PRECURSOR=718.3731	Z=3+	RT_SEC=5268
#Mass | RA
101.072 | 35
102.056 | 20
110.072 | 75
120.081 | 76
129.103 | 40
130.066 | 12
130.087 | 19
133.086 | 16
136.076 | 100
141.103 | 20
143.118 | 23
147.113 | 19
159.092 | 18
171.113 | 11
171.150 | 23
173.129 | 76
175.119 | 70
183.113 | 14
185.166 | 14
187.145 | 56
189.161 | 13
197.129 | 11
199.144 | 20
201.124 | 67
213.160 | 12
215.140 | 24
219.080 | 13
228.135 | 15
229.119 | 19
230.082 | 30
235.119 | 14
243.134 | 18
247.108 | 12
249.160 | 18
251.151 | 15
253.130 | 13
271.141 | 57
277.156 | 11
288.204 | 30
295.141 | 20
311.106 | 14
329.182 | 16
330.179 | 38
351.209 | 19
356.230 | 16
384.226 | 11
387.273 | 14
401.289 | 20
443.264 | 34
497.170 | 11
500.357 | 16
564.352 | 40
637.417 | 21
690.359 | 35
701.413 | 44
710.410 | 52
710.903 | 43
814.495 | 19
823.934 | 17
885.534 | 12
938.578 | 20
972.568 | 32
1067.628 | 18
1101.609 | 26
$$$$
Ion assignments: {"E immonium": 102.056, "H immonium": 110.072, "Y immonium": 136.076, "y1": 175.119, "y2": 288.204, "b2": 330.179, "y5^2": 351.209, "y3": 401.289, "b3": 443.264, "internal-YM[+15.9949]AD": 497.170, "y4": 564.352, "y5": 701.413, "y6": 814.495, "y7": 885.534, "y8": 972.568, "y9": 1101.609}
Ranked matches: {"SK[+114.0429]IYM[+15.9949]ADLESALHYILR": 0.99}
Formula: C96H153N25O29S
Calculated mass: 2152.0987 Da
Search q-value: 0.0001
Stretches of unproven order: S1-K2, Y4-L8

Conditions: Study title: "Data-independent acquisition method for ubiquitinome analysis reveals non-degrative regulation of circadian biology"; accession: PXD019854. Sample from Homo sapiens. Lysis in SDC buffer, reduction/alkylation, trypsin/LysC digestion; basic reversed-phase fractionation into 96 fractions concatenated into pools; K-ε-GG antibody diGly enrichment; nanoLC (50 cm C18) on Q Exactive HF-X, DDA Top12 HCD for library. Recorded for this sample: strain: U2OS; material: cells; treatment: MG132 (proteasome inhibitor); dose: 10 µM; time: 4 h; medium: DMEM with 10% fetal bovine serum; extract: diGly (K-ε-GG) antibody enrichment; fraction: pool P2. The digest was prepared with trypsin. The experiment used HCD for fragmentation.